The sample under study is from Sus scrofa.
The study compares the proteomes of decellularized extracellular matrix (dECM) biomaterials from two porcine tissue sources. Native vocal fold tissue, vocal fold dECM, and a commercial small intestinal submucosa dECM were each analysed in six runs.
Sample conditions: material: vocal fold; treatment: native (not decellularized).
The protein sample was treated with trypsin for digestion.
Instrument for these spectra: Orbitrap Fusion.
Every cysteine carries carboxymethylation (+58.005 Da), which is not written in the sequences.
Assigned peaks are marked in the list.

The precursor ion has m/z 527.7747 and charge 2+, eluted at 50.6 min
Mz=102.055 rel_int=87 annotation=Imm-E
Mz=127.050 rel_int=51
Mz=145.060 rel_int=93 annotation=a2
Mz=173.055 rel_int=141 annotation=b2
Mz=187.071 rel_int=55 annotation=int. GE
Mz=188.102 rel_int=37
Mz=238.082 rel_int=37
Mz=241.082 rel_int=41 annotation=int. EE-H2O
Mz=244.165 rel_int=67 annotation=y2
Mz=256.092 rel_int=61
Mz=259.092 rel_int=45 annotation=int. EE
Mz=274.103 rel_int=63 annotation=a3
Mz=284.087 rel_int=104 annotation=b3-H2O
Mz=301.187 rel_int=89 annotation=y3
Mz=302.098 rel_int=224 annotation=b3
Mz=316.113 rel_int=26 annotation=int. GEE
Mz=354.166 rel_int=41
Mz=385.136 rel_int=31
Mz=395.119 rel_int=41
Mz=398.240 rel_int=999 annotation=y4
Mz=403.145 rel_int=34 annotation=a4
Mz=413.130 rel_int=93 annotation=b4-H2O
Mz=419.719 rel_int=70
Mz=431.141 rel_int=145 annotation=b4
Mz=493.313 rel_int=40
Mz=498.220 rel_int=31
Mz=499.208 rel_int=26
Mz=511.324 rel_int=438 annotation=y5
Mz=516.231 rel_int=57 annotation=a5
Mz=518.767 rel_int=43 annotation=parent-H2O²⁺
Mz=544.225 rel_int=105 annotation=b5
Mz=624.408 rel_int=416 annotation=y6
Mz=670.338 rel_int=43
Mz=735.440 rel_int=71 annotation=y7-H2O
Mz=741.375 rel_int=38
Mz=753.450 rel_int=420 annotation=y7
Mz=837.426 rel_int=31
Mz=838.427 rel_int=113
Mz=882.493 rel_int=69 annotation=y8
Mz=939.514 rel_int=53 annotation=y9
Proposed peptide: N[+0.9840]GEEIIPGPK
Conf.: 0.99
Modifications: deamidation on N1 | Formula: C46H75N11O17 | Precursor mass error: +0.6 ppm | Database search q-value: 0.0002 | Precursor neutral mass: 1053.535 Da | Residues the ladder does not order: P9-K10